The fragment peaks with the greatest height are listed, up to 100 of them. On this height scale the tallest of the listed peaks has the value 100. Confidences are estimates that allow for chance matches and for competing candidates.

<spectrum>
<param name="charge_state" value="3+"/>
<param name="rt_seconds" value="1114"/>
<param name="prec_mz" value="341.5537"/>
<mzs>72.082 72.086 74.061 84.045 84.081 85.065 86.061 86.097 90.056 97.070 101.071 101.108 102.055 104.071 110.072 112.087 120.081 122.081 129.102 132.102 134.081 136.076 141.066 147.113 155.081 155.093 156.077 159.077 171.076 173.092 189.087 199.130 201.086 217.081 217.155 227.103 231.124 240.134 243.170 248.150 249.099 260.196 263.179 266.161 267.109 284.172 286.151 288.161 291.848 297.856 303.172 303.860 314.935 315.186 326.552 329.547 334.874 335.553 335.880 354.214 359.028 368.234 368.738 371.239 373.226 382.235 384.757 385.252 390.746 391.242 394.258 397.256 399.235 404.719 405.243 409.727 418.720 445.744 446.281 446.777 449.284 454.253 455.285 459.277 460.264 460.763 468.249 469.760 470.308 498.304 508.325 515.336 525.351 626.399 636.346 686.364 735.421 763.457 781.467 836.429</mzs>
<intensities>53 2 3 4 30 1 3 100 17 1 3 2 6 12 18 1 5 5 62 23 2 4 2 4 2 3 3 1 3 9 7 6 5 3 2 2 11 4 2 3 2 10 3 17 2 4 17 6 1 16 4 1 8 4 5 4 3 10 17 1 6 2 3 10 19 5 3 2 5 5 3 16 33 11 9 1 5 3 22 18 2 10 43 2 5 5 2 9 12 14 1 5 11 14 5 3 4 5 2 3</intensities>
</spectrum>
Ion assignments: y1+ at 132.10; y2+ at 260.20; y3+ at 397.26; y3++ at 199.13; y4+ at 525.35; y4++ at 263.18; b2+ at 286.15; b3+ at 399.24; b4+ at 498.30; b5+ at 626.40; b6+ at 763.46; b6++ at 382.24; b7++ at 446.28; y2-NH3+ at 243.17; y4-NH3+ at 508.33; b6-H2O++ at 373.23; a3+ at 371.24; a4+ at 470.31; p-H2O+++ at 335.55; p-NH3+++ at 335.88; int(KH) at 266.16; int(KHK) at 394.26; imm V at 72.08; imm E-H2O at 84.05; imm K-NH3 at 84.08; imm L/I at 86.10; imm K at 101.11; imm E at 102.06; imm H at 110.07; imm R-NH3 at 112.09
First choice: RELVKHKL
Chance of being right: 50%
Also possible: RELVKHLK [50%]
Neutral mass: 1021.639 Da

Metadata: The biological material was derived from Homo sapiens. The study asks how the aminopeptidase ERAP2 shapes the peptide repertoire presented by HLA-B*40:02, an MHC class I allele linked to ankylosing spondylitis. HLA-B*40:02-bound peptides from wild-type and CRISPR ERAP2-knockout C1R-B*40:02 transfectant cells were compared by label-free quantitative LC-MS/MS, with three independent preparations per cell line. Sample conditions: strain: HMy2.C1R transfected with HLA-B*40:02; material: B lymphoblastoid cells; extract: HLA class I-bound peptides (W6/32 immunoaffinity, acid elution). Sample preparation did not include digestion with a protease. How were the spectra acquired? On Q Exactive, using HCD.